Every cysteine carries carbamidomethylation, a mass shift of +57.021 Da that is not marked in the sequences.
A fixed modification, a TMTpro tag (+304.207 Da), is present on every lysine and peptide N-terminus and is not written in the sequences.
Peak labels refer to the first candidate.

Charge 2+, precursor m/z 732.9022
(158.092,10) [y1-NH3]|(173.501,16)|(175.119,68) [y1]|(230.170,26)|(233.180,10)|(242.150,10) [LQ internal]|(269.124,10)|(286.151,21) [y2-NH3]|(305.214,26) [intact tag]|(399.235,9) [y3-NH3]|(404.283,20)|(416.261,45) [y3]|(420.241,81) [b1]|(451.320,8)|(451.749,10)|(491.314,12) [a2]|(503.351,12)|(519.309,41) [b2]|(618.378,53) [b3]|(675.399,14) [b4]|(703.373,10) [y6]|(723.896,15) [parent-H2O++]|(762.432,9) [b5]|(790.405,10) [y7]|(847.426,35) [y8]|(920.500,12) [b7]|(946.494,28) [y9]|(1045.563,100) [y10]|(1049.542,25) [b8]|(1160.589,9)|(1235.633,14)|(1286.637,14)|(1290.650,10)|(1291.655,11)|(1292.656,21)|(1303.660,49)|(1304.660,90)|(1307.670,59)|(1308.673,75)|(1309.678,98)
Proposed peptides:
#1 DVVGSGTELQR (99%)
Modified residues: only the fixed ones; Calculated monoisotopic mass: 1463.7905 Da; Mass error: -0.4 ppm; Explained intensity: 53%; Bonds covered: 8 of 10; From protein: BCAS3 microtubule associated cell migration factor (Bcas3, A0A8I6A420); Observed mass: 1463.790 Da; Stretches of unproven order: G6-T7, L9-Q10

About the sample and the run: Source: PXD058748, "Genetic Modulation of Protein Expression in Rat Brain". Species: Rattus norvegicus. Sample conditions: material: whole brain. Enzyme: trypsin. Spectra were recorded on Orbitrap Fusion using HCD fragmentation.